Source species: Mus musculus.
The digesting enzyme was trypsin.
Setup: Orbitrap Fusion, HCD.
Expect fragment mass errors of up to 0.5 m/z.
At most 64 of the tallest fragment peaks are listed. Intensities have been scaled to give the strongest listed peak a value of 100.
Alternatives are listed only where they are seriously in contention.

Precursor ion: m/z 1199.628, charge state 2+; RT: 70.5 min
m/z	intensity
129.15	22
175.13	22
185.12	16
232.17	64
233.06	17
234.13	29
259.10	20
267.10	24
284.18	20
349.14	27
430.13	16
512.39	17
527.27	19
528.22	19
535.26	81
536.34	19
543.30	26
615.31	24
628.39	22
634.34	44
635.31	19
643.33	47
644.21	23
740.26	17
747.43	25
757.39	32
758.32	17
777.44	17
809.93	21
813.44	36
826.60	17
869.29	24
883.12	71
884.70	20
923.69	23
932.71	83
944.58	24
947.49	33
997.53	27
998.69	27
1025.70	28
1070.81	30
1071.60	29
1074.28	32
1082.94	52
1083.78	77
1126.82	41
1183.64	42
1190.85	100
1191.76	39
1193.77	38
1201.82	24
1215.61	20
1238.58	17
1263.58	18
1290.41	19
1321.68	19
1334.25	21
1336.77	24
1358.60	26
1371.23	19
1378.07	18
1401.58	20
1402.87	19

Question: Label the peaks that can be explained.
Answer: 129.15 = y1-H2O; 234.13 = y2; 349.14 = y3; 535.26 = y4; 536.34 = y4 isotope; 615.31 = a5; 634.34 = y5; 635.31 = y5 isotope; 643.33 = b5; 644.21 = b5 isotope; 747.43 = y6; 813.44 = b7; 826.60 = b14 2+; 883.12 = b15 2+; 932.71 = b16 2+; 947.49 = y16 2+; 997.53 = y8; 1025.70 = b17 2+; 1126.82 = b19 2+ or y19-H2O 2+; 1183.64 = b10; 1190.85 = precursor-H2O 2+; 1215.61 = y10

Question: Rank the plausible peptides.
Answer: KETFHGLKELAFSYLVWDSK (very high, 99%)

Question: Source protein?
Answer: LINE-1 type transposase domain-containing protein 1 (L1td1, Q587J6), residues 424 to 443.

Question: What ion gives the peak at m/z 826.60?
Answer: m/z 826.60 is b14 2+: the first 14 residues (KETFHGLKELAFSY), charge 2+.

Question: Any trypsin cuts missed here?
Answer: 2, C-terminal to K1 and K8.